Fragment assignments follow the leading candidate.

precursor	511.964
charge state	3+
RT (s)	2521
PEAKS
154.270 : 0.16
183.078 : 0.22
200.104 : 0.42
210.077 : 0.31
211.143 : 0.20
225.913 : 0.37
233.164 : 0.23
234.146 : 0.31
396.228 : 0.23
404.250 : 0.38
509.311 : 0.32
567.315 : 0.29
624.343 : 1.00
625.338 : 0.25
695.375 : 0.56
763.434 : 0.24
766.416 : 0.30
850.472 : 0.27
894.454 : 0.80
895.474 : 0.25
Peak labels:
200.104 → GAA internal
234.146 → y2+
396.228 → b5-H2O+
404.250 → y4+
509.311 → b6-H2O+
567.315 → y5+
624.343 → y6+
695.375 → y7+
766.416 → y8+
Best candidate: AALGTLIGAAAGYGISK
Estimated confidence: fairly high
Runners-up: n/a
PTMs: none
Calculated monoisotopic mass: 1532.8562 Da
Bond coverage: 6 of 16
Order not fixed by the main ion series: A1-A9, G14-I15, S16-K17

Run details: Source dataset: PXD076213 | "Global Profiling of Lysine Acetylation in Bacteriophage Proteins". Digestion of the proteins employed trypsin. Acquisition: HCD on Q Exactive HF.